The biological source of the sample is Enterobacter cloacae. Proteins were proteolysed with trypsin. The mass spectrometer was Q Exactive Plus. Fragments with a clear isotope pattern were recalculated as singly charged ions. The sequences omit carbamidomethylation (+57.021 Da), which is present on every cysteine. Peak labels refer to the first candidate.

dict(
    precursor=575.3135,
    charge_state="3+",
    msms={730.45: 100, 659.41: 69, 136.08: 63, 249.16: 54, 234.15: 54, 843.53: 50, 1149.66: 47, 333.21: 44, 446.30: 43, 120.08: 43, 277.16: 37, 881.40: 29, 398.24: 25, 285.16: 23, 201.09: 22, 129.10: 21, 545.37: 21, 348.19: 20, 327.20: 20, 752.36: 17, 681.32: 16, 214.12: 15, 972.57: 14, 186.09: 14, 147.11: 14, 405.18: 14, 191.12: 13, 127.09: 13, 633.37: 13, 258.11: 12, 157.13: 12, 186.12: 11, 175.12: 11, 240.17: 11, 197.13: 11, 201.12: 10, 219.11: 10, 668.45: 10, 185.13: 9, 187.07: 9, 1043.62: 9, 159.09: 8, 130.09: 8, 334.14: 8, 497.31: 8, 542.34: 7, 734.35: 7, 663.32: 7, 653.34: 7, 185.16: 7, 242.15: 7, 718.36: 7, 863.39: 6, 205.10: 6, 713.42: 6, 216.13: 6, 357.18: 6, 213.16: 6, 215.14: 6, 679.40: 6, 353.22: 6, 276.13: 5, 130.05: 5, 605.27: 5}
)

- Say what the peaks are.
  {"147.11": "y1 +K", "234.15": "y2 +S", "333.21": "y3 +V", "446.30": "y4 +L", "545.37": "y5 +V", "659.41": "y6 +N", "730.45": "y7 +A", "843.53": "y8 +L", "972.57": "y9 +E", "1043.62": "y10 +A", "277.16": "b2 +YL", "348.19": "b3 +A", "681.32": "b6 +FGE", "752.36": "b7 +A", "881.40": "b8 +E", "129.10": "y1-H2O", "130.09": "y1-NH3", "216.13": "y2-H2O", "215.14": "y4-NH3²⁺", "713.42": "y7-NH3", "663.32": "b6-H2O", "734.35": "b7-H2O", "863.39": "b8-H2O", "249.16": "a2", "157.13": "int LA-CO", "185.13": "int LA", "185.16": "int VL-CO", "186.09": "int AN", "186.12": "int NV-CO", "187.07": "int GE", "191.12": "int AF-CO", "201.09": "int EA", "205.10": "int FG", "213.16": "int VL", "214.12": "int NV", "219.11": "int AF", "258.11": "int GEA", "276.13": "int AFG", "285.16": "int ANV", "327.20": "int NVL", "334.14": "int FGE", "398.24": "int LANV", "405.18": "int AFGE", "120.08": "Imm-F", "136.08": "Imm-Y"}

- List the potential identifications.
  YLAFGEAELANVLVSK
Confidence: very strong, 99%

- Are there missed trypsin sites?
  The peptide contains none.